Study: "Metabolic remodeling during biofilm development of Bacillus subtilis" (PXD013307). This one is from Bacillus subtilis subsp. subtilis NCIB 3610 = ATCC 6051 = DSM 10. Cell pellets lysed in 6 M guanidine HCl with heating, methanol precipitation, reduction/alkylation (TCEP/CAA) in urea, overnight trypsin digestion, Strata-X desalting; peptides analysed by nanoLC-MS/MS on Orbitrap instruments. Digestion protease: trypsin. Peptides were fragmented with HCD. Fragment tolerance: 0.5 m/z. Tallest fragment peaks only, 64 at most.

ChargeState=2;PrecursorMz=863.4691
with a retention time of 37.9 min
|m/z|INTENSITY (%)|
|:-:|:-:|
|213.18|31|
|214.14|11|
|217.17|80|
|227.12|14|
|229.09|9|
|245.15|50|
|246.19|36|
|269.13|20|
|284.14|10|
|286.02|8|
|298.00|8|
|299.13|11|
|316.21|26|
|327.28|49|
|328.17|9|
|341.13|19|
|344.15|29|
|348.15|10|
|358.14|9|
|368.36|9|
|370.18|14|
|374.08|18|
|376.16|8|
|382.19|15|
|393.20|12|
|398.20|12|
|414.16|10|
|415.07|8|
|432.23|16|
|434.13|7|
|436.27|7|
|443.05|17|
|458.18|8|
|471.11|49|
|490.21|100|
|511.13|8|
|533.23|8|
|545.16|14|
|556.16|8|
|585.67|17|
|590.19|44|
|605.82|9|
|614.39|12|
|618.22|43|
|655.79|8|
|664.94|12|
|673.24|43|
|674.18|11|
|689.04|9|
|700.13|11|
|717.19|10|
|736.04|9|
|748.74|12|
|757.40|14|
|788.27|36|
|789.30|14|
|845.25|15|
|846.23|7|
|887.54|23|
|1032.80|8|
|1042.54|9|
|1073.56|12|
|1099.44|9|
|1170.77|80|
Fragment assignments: 432.23 is y3, 545.16 is y4, 673.24 is y5, 788.27 is y6, 887.54 is y7, 1073.56 is y8, 1170.77 is y9, 614.39 is y10²⁺, 664.94 is y11²⁺, 757.40 is y13²⁺, 213.18 is b2, 327.28 is b3, 398.20 is b4, 556.16 is b6, 655.79 is y11-H2O²⁺, 299.13 is a3, 370.18 is a4, 674.18 is y5 13C, 789.30 is y6 13C
What it could be:
1. IVNATGPWVDQLREK (99%)
Theoretical neutral mass: 1724.9210 Da | Error: +1.6 ppm | Explained intensity: 33% | Source protein: Aerobic glycerol-3-phosphate dehydrogenase (glpD, P18158) | Position in protein: 228-242 | Organism: Bacillus subtilis | Measured neutral mass: 1724.924 Da | Order taken from the database: I1-V2, R13-K15